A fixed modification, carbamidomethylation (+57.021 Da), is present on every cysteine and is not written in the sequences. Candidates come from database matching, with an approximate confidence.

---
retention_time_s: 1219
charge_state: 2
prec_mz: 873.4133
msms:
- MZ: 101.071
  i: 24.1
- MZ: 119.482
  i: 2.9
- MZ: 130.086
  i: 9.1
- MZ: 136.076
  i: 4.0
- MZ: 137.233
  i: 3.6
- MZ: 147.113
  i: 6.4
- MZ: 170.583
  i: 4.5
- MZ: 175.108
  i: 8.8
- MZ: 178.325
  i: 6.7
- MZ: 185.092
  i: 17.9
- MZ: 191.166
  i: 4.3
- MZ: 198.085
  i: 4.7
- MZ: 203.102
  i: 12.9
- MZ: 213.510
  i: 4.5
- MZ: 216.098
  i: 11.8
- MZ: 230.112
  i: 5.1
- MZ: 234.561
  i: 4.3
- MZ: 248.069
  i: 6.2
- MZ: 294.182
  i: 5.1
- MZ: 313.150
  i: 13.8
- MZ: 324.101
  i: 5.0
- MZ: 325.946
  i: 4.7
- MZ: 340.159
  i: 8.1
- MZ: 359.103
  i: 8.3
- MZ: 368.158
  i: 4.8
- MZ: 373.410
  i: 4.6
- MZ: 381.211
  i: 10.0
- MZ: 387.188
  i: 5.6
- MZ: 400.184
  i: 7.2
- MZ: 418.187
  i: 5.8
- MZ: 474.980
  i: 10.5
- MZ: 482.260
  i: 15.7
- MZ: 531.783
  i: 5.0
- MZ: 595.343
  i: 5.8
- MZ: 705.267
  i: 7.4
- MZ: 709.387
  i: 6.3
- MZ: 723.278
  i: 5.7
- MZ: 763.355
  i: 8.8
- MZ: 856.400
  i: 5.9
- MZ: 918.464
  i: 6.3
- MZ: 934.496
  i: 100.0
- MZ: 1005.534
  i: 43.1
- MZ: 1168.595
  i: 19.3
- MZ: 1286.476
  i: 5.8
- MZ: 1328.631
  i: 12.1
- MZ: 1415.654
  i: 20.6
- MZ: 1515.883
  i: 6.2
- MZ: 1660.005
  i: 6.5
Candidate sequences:
1. TTQSCYAPQNLTSFK - high
Chemical formula: C75H116N20O26S
Monoisotopic mass: 1744.8090 Da
Error: +1.7 ppm
Intensity explained: 78%
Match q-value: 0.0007
Residues whose order the peaks leave open: P8-Q9
Peak assignments: y(1) at 147.11, y(2) at 294.18, y(3) at 381.21, y(4) at 482.26, y(5) at 595.34, y(6) at 709.39, y(8) at 934.50, y(9) at 1005.53, y(10) at 1168.60, y(11) at 1328.63, y(12) at 1415.65, b(2) at 203.10, b(4) at 418.19, y(1)-NH3 at 130.09, y(13)-H2O^2+ at 763.36, b(2)-H2O at 185.09, b(3)-H2O at 313.15, b(4)-H2O at 400.18, b(6)-H2O at 723.28, a(2) at 175.11, internal QS-H2O at 198.09, internal QS at 216.10, internal TQ at 230.11, internal SC at 248.07, internal CY at 324.10, internal PQN at 340.16, imm. Q at 101.07, imm. Y at 136.08

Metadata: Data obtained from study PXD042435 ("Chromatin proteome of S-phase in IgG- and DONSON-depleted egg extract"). The sample was obtained from Xenopus laevis. Conditions of this sample: material: egg extract replicating chromatin; fraction: band 09. The sample was digested using trypsin. Analysis was carried out on Orbitrap Fusion Lumos.